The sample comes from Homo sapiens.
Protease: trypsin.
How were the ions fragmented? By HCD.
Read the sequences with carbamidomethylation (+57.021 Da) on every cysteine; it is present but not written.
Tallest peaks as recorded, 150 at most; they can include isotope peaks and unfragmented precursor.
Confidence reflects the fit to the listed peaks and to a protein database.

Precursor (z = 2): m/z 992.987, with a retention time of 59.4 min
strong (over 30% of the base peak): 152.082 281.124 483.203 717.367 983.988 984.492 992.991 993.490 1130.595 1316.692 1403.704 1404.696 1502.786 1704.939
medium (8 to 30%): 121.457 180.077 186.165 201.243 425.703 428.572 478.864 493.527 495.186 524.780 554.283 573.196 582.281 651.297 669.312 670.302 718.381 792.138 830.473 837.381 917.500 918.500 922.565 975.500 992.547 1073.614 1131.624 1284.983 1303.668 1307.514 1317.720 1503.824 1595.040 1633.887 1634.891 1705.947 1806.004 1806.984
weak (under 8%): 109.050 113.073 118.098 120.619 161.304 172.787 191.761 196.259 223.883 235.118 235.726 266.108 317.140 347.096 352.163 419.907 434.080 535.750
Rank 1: (+42.01)-HTAMVSWGGVSIPNSPFR 0.99
Matched intensity: 59%
Bond coverage: 9 of 17
Interpreted peaks:
152.082	a1+
180.077	b1+
281.124	b2+
352.163	b3+
483.203	b4+
582.281	b5+
651.297	b6-H2O+
669.312	b6+
717.367	y6+
837.381	b7-H2O+
917.500	y8+
918.500	y8+ isotope
983.988	precursor-H2O++
984.492	precursor-H2O++ isotope
992.991	precursor++
993.490	precursor++ isotope
1130.595	y11+
1316.692	y12+
1403.704	y13+
1404.696	y13+ isotope
1502.786	y14+